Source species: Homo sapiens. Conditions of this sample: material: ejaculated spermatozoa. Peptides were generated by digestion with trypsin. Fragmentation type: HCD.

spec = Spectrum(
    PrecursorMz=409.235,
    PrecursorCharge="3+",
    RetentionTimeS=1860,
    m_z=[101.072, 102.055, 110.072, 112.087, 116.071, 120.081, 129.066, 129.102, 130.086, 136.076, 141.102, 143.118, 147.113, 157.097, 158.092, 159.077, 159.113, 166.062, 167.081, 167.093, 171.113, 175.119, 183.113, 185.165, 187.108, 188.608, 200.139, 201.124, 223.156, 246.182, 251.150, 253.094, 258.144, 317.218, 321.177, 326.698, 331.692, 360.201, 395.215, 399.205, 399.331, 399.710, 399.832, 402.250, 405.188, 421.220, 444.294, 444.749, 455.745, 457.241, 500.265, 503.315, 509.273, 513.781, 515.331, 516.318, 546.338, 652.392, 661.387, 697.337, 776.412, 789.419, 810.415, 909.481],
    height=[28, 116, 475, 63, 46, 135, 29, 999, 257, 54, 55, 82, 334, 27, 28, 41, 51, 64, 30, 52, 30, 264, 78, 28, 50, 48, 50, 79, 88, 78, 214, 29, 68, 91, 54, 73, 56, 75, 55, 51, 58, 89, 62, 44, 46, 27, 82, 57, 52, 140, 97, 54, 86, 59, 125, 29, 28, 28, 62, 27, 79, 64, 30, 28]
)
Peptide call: AKLHDGTSVAVK [99%]
Chemical formula: C53H92N16O17; Calculated monoisotopic mass: 1224.6826 Da; Matched intensity: 49%; Backbone bonds with an ion: 9 of 11; Taxon: Homo sapiens
Peaks accounted for: 110.072 [imm(H)] | 129.102 [y1-H2O] | 130.086 [y1-NH3] | 147.113 [y1] | 159.113 [y3^2] | 183.113 [b2-NH3] | 200.139 [b2] | 246.182 [y2] | 258.144 [internal SVA] | 317.218 [y3] | 457.241 [y9^2] | 503.315 [y5] | 513.781 [y10^2] | 661.387 [y7] | 776.412 [y8] | 810.415 [b8] | 909.481 [b9]